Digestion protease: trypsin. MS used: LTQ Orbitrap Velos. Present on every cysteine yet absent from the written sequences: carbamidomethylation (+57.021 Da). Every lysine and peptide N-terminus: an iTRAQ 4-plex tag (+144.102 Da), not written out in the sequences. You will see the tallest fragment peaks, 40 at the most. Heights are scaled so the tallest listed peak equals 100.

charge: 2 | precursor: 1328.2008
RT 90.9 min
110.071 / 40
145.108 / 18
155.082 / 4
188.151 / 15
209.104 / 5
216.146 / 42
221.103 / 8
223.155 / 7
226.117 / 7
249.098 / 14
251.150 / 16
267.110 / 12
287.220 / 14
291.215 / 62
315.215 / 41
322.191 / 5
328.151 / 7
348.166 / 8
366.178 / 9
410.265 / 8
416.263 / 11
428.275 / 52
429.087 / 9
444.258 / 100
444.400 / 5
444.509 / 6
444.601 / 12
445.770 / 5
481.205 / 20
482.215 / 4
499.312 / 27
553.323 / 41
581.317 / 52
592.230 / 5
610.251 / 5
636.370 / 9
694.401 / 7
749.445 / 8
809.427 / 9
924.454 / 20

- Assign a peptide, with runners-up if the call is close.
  {"AVEHLDDLPGALSELSDLHAHK": 0.99}

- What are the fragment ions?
  - y1, 291.215
- y2, 428.275
- y3, 499.312
- y4, 636.370
- b1, 216.146
- b2, 315.215
- b3, 444.258
- b4, 581.317
- b5, 694.401
- b6, 809.427
- b7, 924.454
- y2-H2O, 410.265
- a1, 188.151
- a2, 287.220
- a3, 416.263
- a4, 553.323
- PG internal, 155.082
- HA internal, 209.104
- HL-CO internal, 223.155
- PGA internal, 226.117
- EH-H2O internal, 249.098
- HL internal, 251.150
- EH internal, 267.110
- LHA internal, 322.191
- VEH-H2O internal, 348.166
- VEH internal, 366.178
- HLDD internal, 481.205
- H immonium, 110.071
- whole tag, 145.108
- HLDD internal M+1, 482.215